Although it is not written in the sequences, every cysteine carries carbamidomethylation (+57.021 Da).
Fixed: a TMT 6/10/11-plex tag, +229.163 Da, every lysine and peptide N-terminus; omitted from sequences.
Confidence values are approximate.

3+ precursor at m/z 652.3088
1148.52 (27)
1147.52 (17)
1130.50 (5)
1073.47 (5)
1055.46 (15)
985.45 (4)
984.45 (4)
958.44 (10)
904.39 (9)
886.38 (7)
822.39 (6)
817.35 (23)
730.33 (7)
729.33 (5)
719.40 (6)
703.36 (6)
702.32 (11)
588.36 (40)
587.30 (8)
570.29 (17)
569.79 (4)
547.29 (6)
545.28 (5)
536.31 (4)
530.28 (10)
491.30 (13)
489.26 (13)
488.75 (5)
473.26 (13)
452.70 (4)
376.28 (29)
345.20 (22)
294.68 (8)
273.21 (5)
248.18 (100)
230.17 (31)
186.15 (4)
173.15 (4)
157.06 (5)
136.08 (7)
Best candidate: DGAGGDN[+0.9840]SSSSAMPDK
Estimated probability: 99%
Modifications: deamidation on N7 | Chemical formula: C72[13C]8H129N19[15N]2O33S | Monoisotopic mass: 1953.8991 Da | Share of listed intensity explained: 45% | Organism: Mus musculus | Measured neutral mass: 1953.905 Da
Assignments: {"230.17": "tag ion", "294.68": "y3 2+", "345.20": "b1", "376.28": "y1", "473.26": "b3", "491.30": "y2", "530.28": "b4", "569.79": "y9 2+", "587.30": "b5", "588.36": "y3", "702.32": "b6", "719.40": "y4", "817.35": "b7", "886.38": "b8-H2O", "904.39": "b8"}

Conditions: Sample from Mus musculus. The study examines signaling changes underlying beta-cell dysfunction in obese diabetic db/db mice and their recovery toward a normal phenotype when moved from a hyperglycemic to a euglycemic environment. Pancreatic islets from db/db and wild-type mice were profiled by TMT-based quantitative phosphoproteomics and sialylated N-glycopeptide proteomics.